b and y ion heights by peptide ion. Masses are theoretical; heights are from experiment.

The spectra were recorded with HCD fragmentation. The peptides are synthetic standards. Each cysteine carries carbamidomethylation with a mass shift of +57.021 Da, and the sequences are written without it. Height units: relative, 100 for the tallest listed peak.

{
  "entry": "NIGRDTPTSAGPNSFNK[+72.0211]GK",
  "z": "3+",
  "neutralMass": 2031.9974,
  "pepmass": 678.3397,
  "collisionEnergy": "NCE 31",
  "mz_values": [482.2484, 963.4894, 147.1128, 1070.5225, 752.3937, 1013.5010, 942.4639, 866.4366, 855.4319, 1020.5109, 518.2933, 510.7591, 204.1343, 665.3617, 874.9318, 228.1343, 471.7356, 404.2504, 684.8287, 1178.5801, 903.4424, 758.3630, 441.2568, 1091.5480, 589.7936, 556.2838, 1281.6182],
  "intensity_values": [100, 59, 59, 52, 50, 49, 45, 43, 38, 38, 35, 31, 30, 25, 14, 13, 11, 9, 9, 7, 7, 6, 6, 4, 4, 2, 1],
  "ion": ["y8^2", "y8", "y1", "b11", "y6", "b10", "b9", "y7", "b8", "y9", "y4", "y9^2", "y2", "y5", "y16^2", "b2", "b9^2", "y3", "b14^2", "y11", "y17^2", "b15^2", "b4", "y10", "y11^2", "b5", "b13"]
}

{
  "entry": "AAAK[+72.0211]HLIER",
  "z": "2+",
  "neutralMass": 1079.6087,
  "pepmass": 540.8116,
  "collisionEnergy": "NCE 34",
  "mz_values": [667.3886, 530.3297, 938.5418, 469.7745, 867.5047, 417.2456, 334.1979, 175.1190, 434.2560, 505.2931, 143.0815, 304.1616, 664.3777, 551.2936, 214.1186, 414.2347, 1009.5789, 777.4617, 906.5043],
  "intensity_values": [100, 44, 37, 30, 27, 27, 26, 25, 23, 23, 23, 13, 10, 9, 7, 5, 4, 3, 3],
  "ion": ["y5", "y4", "y7", "y7^2", "y6", "y3", "y5^2", "y1", "y6^2", "y8^2", "b2", "y2", "b6", "b5", "b3", "b4", "y8", "b7", "b8"]
}

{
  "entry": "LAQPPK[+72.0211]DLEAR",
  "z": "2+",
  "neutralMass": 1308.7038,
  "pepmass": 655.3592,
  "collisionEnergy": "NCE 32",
  "mz_values": [499.2693, 997.5313, 175.1190, 450.7429, 900.4785, 185.1284, 246.1561, 313.1870, 375.1987, 488.2827, 603.3097, 803.4258, 563.2986, 1196.6270, 822.4356, 1125.5898, 507.2926, 935.5197, 598.8171],
  "intensity_values": [100, 76, 40, 31, 29, 22, 16, 15, 11, 10, 8, 5, 1, 1, 1, 1, 1, 1, 1],
  "ion": ["y8^2", "y8", "y1", "y7^2", "y7", "b2", "y2", "b3", "y3", "y4", "y5", "y6", "y9^2", "y10", "b7", "y9", "b5", "b8", "y10^2"]
}

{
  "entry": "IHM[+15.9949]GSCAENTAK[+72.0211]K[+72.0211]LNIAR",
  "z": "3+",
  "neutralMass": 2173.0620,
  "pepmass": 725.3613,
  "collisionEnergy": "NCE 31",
  "mz_values": [175.1190, 786.4832, 586.3671, 986.5993, 473.2831, 1057.6365, 246.1561, 251.1503, 359.2401, 542.2391, 398.1856, 1158.6841, 816.9223, 636.8671, 493.8033, 1272.7271, 888.9491, 451.6784, 293.6872, 393.7452, 579.8457, 702.2698, 1472.8068, 455.2071],
  "intensity_values": [100, 86, 84, 80, 51, 48, 32, 30, 23, 16, 13, 12, 12, 9, 9, 7, 6, 6, 4, 2, 2, 1, 1, 1],
  "ion": ["y1", "y6", "y5", "y7", "y4", "y8", "y2", "b2", "y3", "b5", "b3", "y9", "y13^2", "y10^2", "y7^2", "y10", "y15^2", "b8^2", "y5^2", "y6^2", "y9^2", "b6", "y12", "b4"]
}

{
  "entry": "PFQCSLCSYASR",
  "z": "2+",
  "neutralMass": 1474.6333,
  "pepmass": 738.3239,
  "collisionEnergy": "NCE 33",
  "mz_values": [1103.4608, 1231.5194, 943.4302, 245.1284, 373.1870, 743.3141, 1378.5879, 333.1881, 1214.4969, 175.1190, 583.2834, 262.1510, 856.3982, 496.2514, 533.2177],
  "intensity_values": [100, 65, 49, 48, 33, 31, 30, 25, 25, 23, 23, 20, 13, 10, 4],
  "ion": ["y9", "y10", "y8", "b2", "b3", "y6", "y11", "y3", "b10", "y1", "y5", "y2", "y7", "y4", "b4"]
}

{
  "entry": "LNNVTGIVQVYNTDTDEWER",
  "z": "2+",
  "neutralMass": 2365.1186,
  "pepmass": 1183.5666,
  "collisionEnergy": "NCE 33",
  "mz_values": [1328.5389, 1654.7344, 228.1343, 342.1772, 619.2834, 175.1190, 835.3581, 1555.6659, 1427.6074, 1767.8184, 1925.8876, 1165.4756, 1824.8398, 490.2408, 441.2456, 950.3850, 1051.4327],
  "intensity_values": [100, 73, 72, 70, 52, 51, 48, 47, 47, 44, 33, 32, 25, 25, 14, 14, 14],
  "ion": ["y10", "y13", "b2", "b3", "y4", "y1", "y6", "y12", "y11", "y14", "y16", "y9", "y15", "y3", "b4", "y7", "y8"]
}

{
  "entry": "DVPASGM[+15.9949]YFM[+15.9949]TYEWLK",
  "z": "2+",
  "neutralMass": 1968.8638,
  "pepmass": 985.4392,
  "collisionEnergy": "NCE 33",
  "mz_values": [147.1128, 260.1969, 878.3915, 446.2762, 1296.5969, 839.4298, 575.3188, 986.4652, 1133.5336, 312.1554, 215.1026, 1500.6538],
  "intensity_values": [100, 70, 56, 55, 46, 42, 40, 39, 33, 33, 30, 29],
  "ion": ["y1", "y2", "y14^2", "y3", "y9", "y6", "y4", "y7", "y8", "b3", "b2", "y11"]
}

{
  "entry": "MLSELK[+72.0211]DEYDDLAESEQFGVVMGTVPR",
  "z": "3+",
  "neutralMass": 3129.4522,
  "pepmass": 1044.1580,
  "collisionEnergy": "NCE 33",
  "mz_values": [915.5081, 759.4182, 272.1717, 529.3093, 660.3425, 660.3497, 1062.5764, 175.1190, 1411.5934, 858.4866, 1190.6350, 461.2065, 371.2401, 774.4066, 245.1318, 332.1638, 1319.6776, 574.2905, 472.2878, 889.4335],
  "intensity_values": [100, 83, 63, 62, 55, 55, 51, 43, 36, 24, 22, 19, 19, 14, 14, 14, 13, 12, 11, 10],
  "ion": ["y9", "y7", "y2", "y5", "y12^2", "y6", "y10", "y1", "b11", "y8", "y11", "b4", "y3", "b6", "b2", "b3", "y12", "b5", "y4", "b7"]
}

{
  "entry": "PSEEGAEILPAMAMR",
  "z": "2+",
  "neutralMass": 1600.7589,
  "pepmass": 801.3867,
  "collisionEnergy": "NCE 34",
  "mz_values": [676.3269, 1159.5962, 789.4109, 1031.5376, 902.4951, 175.1190, 314.1347, 185.0921, 1288.6388, 1102.5747, 443.1772, 700.2784, 1504.7134, 1417.6814, 813.3625, 571.2358, 377.1966, 306.1594, 926.4465, 500.1987, 508.2370, 579.2742],
  "intensity_values": [100, 71, 55, 50, 50, 33, 28, 27, 27, 25, 24, 21, 20, 17, 10, 10, 5, 4, 4, 4, 3, 2],
  "ion": ["y6", "y11", "y7", "y9", "y8", "y1", "b3", "b2", "y12", "y10", "b4", "b7", "y14", "y13", "b8", "b6", "y3", "y2", "b9", "b5", "y4", "y5"]
}

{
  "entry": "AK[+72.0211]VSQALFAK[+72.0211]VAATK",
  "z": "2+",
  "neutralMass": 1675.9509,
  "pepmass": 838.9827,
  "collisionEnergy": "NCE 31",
  "mz_values": [272.1605, 371.2289, 1306.7366, 907.5247, 390.2347, 1020.6088, 1405.8049, 1091.6459, 689.4192, 760.4564, 489.3031, 147.1128, 248.1605, 657.3566, 319.1976, 458.2609, 1219.7045, 917.5091, 988.5462, 586.3195, 770.4407, 459.2582, 594.8348, 1358.7678, 1429.8049, 644.3690],
  "intensity_values": [100, 32, 26, 18, 17, 17, 16, 14, 11, 11, 11, 9, 9, 8, 7, 5, 4, 3, 2, 2, 2, 1, 1, 1, 1, 1],
  "ion": ["b2", "b3", "y12", "y8", "y4", "y9", "y13", "y10", "y6", "y7", "y5", "y1", "y2", "b6", "y3", "b4", "y11", "b8", "b9", "b5", "b7", "b8^2", "b10^2", "b12", "b13", "b11^2"]
}

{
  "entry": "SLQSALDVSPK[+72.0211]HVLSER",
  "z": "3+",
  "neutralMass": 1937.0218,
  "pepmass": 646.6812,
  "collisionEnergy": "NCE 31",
  "mz_values": [175.1190, 201.1234, 562.8066, 504.2776, 740.4050, 519.2905, 391.1936, 805.4308, 668.3488, 1037.5739, 487.2511, 329.1819, 761.9149, 603.3461, 726.3963, 669.8542, 1223.6743, 1338.7012, 1124.6058, 998.5153, 940.5211],
  "intensity_values": [100, 66, 35, 34, 31, 27, 23, 21, 21, 20, 19, 17, 16, 15, 14, 12, 11, 10, 9, 3, 2],
  "ion": ["y1", "b2", "y9^2", "y4", "y6", "y8^2", "y3", "y14^2", "b12^2", "y8", "b5", "b3", "y13^2", "y5", "y12^2", "y11^2", "y10", "y11", "y9", "b10", "y7"]
}